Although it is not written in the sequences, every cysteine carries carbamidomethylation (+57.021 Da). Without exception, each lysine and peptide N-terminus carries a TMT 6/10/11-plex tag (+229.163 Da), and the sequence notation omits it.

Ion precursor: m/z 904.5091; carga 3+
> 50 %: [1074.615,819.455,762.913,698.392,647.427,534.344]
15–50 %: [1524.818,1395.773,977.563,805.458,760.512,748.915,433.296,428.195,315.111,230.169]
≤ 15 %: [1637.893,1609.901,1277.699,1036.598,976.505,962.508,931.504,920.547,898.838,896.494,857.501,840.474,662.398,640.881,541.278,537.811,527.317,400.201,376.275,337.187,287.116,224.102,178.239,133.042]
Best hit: TQLREPVLNDELPGCIITGK
Match probability: 99%
PTMs: only the fixed ones
Calculated monoisotopic mass: 2710.5093 Da
Mass error: -1.4 ppm
Share of listed intensity explained: 86%
Bond coverage: 13 of 19
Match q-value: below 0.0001
From protein: Dimethylaniline monooxygenase [N-oxide-forming] (FMO1, A0ABI7WAA9)
Protein positions: 277-296
Species: Felis catus
Precursor neutral mass: 2710.505 Da
Stretches of unproven order: T1-E5, P6-V7, L8-N9
Annotation: {"imm(C(cam))": 133.04, "cleaved tag": 230.17, "int. PGC": 315.11, "y1": 376.28, "int. LPGC": 428.20, "y2": 433.30, "b7^2": 527.32, "y3": 534.34, "y8^2": 537.81, "int. PGCII": 541.28, "b9^2": 640.88, "y4": 647.43, "b10^2": 698.39, "y5": 760.51, "b11^2": 762.91, "b12^2": 819.46, "b5-NH3": 840.47, "b5": 857.50, "b14^2": 896.49, "prec-NH3^3": 898.84, "y6": 920.55, "b15^2": 976.51, "y7": 977.56, "b7-NH3": 1036.60, "y8": 1074.62, "b10": 1395.77, "b11": 1524.82, "a12": 1609.90, "b12": 1637.89}

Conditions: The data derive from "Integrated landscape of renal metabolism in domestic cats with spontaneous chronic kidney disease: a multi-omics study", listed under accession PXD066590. The origin of the sample is Felis catus. Experimental condition: material: kidney cortex. Proteins were subjected to digestion with trypsin. The data come from Orbitrap Fusion Lumos.